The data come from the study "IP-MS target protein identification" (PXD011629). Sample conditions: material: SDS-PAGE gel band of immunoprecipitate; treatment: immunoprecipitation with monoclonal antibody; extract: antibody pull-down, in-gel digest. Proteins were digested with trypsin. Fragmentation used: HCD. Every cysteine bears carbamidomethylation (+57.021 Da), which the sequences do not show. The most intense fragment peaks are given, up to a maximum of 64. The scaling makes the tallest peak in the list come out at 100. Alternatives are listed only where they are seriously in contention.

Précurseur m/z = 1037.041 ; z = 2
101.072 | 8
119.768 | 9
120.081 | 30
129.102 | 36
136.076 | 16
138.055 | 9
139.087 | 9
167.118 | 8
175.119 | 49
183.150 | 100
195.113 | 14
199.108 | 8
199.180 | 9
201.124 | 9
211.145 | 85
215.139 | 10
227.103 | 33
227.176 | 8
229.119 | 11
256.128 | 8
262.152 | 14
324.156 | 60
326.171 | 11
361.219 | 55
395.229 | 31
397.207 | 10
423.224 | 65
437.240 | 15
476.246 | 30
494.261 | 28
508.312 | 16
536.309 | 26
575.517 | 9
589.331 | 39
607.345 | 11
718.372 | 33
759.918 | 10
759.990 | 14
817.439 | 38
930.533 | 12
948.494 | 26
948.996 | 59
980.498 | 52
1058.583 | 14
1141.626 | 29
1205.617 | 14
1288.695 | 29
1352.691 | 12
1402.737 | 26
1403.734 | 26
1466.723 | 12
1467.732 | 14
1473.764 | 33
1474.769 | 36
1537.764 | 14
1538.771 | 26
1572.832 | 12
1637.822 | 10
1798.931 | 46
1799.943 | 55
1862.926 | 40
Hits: {"LPPEVANFM(+15.99)QLVELDVSR": "99%"}
PTMs: oxidation on M9 | Chemical formula: C92H149N23O29S | Theoretical neutral mass: 2072.0612 Da | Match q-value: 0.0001 | Source protein: Protein scribble homolog (SCRIB, Q14160) | Observed mass: 2072.067 Da | Stretches of unproven order: P3-E4
Peak identities: [(175.119, "y1+"), (262.152, "y2+"), (361.219, "y3+"), (476.246, "y4+"), (589.331, "y5+"), (718.372, "y6+"), (817.439, "y7+"), (930.533, "y8+"), (1058.583, "y9+"), (1205.617, "y10+"), (1352.691, "y11+"), (1466.723, "y12+"), (1537.764, "y13+"), (1862.926, "y16+"), (980.498, "y17++"), (211.145, "b2+"), (437.240, "b4+"), (536.309, "b5+"), (607.345, "b6+"), (1141.626, "y10-CH4SO+"), (1288.695, "y11-CH4SO+"), (1402.737, "y12-CH4SO+"), (1473.764, "y13-CH4SO+"), (1572.832, "y14-CH4SO+"), (1798.931, "y16-CH4SO+"), (948.494, "y17-CH4SO++"), (1467.732, "b13-NH3+"), (183.150, "a2+"), (508.312, "a5+"), (167.118, "internal-PP-CO"), (195.113, "internal-PP"), (199.108, "internal-PE-CO"), (201.124, "internal-EV-CO"), (227.103, "internal-PE"), (229.119, "internal-EV"), (324.156, "internal-PPE"), (326.171, "internal-PEV"), (397.207, "internal-PEVA"), (423.224, "internal-PPEV"), (494.261, "internal-PPEVA"), (101.072, "Imm-Q"), (120.081, "Imm-F"), (1403.734, "y12-CH4SO+ isotope"), (1474.769, "y13-CH4SO+ isotope"), (1538.771, "y13+ isotope"), (1799.943, "y16-CH4SO+ isotope")]